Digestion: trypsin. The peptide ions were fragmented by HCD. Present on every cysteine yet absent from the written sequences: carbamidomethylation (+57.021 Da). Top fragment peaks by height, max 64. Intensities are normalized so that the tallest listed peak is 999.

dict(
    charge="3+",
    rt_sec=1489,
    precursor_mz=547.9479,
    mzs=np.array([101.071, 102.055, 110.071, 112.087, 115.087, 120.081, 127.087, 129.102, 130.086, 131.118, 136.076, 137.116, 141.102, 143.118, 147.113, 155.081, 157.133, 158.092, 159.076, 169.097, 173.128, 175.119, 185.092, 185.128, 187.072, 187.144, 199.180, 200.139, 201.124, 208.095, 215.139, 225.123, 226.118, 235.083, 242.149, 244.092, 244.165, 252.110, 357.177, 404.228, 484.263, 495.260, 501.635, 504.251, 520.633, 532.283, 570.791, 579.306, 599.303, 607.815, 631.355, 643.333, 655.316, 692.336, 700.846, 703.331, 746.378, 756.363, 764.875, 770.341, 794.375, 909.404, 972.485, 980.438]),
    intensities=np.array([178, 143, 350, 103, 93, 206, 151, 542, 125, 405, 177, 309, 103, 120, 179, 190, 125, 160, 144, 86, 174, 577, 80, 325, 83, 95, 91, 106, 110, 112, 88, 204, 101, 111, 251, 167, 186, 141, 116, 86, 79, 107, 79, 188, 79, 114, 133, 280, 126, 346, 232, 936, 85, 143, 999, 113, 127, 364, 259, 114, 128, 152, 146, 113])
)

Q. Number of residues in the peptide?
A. Peptide length = 16 residues.

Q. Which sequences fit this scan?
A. IQDAGPASRDVQATGR
Match confidence: 0.99
Competing matches: none close

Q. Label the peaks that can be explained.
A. Q immonium (101.07), R-17 immonium (112.09), int(GP-28) (127.09), int(PA-28) (141.10), int(GP) (155.08), y1-17 (158.09), int(AS) (159.08), int(PA) (169.10), y1 (175.12), int(DA) (187.07), b2-17 (225.12), int(AGP) (226.12), b2 (242.15), int(QD) (244.09), b3 (357.18), y4 (404.23), y9(2+) (495.26), y5 (532.28), y11-17(2+) (570.79), y11(2+) (579.31), y12-17(2+) (599.30), y12(2+) (607.82), y6 (631.36), y13(2+) (643.33), y14-17(2+) (692.34), y14(2+) (700.85), y7 (746.38), y15-17(2+) (756.36), y15(2+) (764.88), y9-17 (972.49)

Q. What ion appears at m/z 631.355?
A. The peak at m/z 631.355 is the ion y6, which here means the last 6 residues (VQATGR), charge 1+.

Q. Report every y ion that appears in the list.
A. y1, y4, y5, y6, y7, y9, y11, y12, y13, y14 and y15.

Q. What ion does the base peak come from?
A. The peak at m/z 700.846 is the ion y14(2+), which here means the last 14 residues (DAGPASRDVQATGR), charge 2+.

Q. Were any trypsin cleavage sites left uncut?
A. Yes: after R9 (1 in all).